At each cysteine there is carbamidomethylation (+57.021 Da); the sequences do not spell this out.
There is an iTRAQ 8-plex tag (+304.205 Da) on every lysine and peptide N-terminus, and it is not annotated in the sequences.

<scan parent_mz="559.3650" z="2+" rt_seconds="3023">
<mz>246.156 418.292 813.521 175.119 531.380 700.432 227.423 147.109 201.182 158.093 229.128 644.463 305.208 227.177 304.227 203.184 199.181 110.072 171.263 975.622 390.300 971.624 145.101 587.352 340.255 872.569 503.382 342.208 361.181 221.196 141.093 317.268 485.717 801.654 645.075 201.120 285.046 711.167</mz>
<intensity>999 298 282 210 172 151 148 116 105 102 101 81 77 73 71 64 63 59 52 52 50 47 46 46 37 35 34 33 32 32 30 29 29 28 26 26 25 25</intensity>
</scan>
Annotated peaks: 158.093 -> y(1)-NH3, 175.119 -> y(1), 199.181 -> internal LI-CO, 227.177 -> internal LI, 229.128 -> y(2)-NH3, 246.156 -> y(2), 342.208 -> y(6)-NH3 2+, 361.181 -> y(3), 390.300 -> a(1), 418.292 -> b(1), 503.382 -> a(2), 531.380 -> b(2), 587.352 -> y(5), 644.463 -> b(3), 700.432 -> y(6), 872.569 -> b(5)
Interpretation: LLILDAR (fairly confident, 95%)
Intensity explained: 64%; Bond coverage: 6 of 6; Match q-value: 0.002; Residues whose order the peaks leave open: none

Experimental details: organism=Capra hircus. Sample conditions: strain: Anhui white goat; material: ovary; itraq mix: prepubertal and pubertal ovaries. The peptides result from digestion with trypsin. Measured on Q Exactive HF.